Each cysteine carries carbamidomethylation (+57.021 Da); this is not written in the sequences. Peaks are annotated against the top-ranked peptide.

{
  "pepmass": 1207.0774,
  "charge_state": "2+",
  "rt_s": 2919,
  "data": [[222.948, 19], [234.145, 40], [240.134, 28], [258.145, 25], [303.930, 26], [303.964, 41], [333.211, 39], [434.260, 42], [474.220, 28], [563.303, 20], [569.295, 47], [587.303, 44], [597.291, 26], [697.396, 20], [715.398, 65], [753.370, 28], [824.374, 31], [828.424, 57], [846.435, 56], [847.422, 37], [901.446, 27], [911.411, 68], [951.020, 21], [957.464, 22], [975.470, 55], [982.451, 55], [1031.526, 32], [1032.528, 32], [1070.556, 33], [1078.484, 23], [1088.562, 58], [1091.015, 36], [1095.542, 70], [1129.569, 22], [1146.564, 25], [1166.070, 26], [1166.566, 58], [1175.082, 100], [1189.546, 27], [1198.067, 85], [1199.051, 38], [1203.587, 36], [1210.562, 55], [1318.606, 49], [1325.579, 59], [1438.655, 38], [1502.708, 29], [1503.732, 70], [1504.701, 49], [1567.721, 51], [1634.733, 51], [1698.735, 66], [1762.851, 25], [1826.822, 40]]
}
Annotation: 234.145: y2 +SK; 333.211: y3 +V; 434.260: y4 +T; 563.303: y5 +E; 824.374: y7 +NM(+15.99); 911.411: y8 +S; 982.451: y9 +A; 1095.542: y10 +L; 1210.562: y11 +D; 1325.579: y12 +D; 1438.655: y13 +I; 1567.721: y14 +E; 1698.735: y15 +M; 1826.822: y16 +K; 258.145: b2 +EK; 474.220: b4 +SE; 587.303: b5 +L; 715.398: b6 +K; 846.435: b7 +M; 975.470: b8 +E; 1088.562: b9 +I; 1203.587: b10 +D; 1318.606: b11 +D; 1146.564: y11-64; 1762.851: y16-64; 240.134: b2-18; 569.295: b5-18; 697.396: b6-18; 828.424: b7-18; 957.464: b8-18; 1070.556: b9-18; 1175.082: precursor-64^2+; 1198.067: precursor-18^2+
Proposed peptide: EKSELKMEIDDLASNM(+15.99)ETVSK
Est. probability: 99%
Calculated monoisotopic mass: 2412.1400 Da
Precursor mass error: +0.1 ppm
Explained intensity: 68%
Bond coverage: 16 of 20
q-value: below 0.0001
Organism: Mus musculus
Neutral mass: 2412.140 Da

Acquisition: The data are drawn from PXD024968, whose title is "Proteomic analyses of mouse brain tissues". The material is from Mus musculus. Tissue proteins run briefly into an SDS-PAGE gel, single band excised, trypsin digested; label-free shotgun LC-MS/MS on a Q Exactive HF; Mascot search against mouse SwissProt. Digestion enzyme: trypsin. Spectra were recorded on Q Exactive HF using HCD fragmentation.